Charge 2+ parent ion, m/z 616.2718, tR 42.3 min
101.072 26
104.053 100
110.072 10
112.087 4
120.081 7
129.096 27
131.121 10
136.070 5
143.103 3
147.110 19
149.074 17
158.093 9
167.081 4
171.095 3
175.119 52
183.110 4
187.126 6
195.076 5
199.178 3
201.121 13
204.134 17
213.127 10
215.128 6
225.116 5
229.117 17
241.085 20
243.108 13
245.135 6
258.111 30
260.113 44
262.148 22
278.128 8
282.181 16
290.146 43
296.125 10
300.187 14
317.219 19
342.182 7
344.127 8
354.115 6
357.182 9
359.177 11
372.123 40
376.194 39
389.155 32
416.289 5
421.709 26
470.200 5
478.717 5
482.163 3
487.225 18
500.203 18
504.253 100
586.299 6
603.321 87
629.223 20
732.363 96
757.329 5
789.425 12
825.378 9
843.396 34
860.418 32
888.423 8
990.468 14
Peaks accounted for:
175.119,y1 +R
262.148,y2 +S
376.194,y3 +N
504.253,y4 +Q
603.321,y5 +V
732.363,y6 +E
860.418,y7 +Q
241.085,b2 +[Gln->pyro-Glu]-QE
372.123,b3 +M
629.223,b5 +QE
158.093,y1-NH3
487.225,y4-NH3
586.299,y5-NH3
843.396,y7-NH3
421.709,y7-H2O²⁺
354.115,b3-H2O
344.127,a3
201.121,int(EV-CO)
229.117,int(EV)
243.108,int(QN)
101.072,immonium Q
104.053,immonium M
112.087,immonium R-NH3
Call: [Gln->pyro-Glu]-QEMQEVQNSR
Certainty: 99%
Mods: cyclisation to pyroglutamate on the N-terminus | Theoretical neutral mass: 1230.5299 Da | Precursor mass error: -0.7 ppm | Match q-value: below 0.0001 | Observed mass: 1230.529 Da | Residues the ladder does not order: Q1-E2

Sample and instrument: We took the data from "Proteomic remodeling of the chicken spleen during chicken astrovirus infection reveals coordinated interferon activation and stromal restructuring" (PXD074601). The sample is from Gallus gallus. Recorded for this sample: strain: specific-pathogen-free White Leghorn; material: spleen; time: 4 days post-infection. The proteins were cleaved with trypsin. For these measurements the instrument was Q Exactive.